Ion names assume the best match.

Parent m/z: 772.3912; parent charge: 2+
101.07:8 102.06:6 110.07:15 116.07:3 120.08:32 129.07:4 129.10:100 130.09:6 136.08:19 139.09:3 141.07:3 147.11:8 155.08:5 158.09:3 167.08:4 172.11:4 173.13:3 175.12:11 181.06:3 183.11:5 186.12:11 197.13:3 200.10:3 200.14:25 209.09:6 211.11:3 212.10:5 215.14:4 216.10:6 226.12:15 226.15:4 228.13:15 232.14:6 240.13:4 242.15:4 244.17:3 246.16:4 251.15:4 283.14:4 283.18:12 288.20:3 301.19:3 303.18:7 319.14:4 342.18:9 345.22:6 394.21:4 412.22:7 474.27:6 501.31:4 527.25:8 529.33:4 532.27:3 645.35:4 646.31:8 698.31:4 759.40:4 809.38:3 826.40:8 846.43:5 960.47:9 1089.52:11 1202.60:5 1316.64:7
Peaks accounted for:
mz,ion
175.12,y1 +R
246.16,y2 +A
474.27,y4 +VE
646.31,y6 +GD
759.40,y7 +L
846.43,y8 +S
960.47,y9 +N
1089.52,y10 +E
1202.60,y11 +L
1316.64,y12 +N
228.13,b2 +NI
342.18,b3 +N
158.09,y1-17
211.11,b2-17
200.14,a2
102.06,imm(E)
Possible identities:
#1 NINLENSLGDVEAR	very high
PTMs: none
Chemical formula: C63H106N20O25
Theoretical neutral mass: 1542.7638 Da
Bonds covered: 10 of 13
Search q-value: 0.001
Source protein: Keratin, type I cytoskeletal 18 (Krt18, P05784)
Position in protein: 310-323
Peptide ends: one end was not made by the enzyme
Order not fixed by the main ion series: N1-I2, G9-D10, V11-E12

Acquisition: The sample under study is from Mus musculus. Digested with trypsin. The mass spectrometer used was Q Exactive HF, with HCD as the fragmentation method.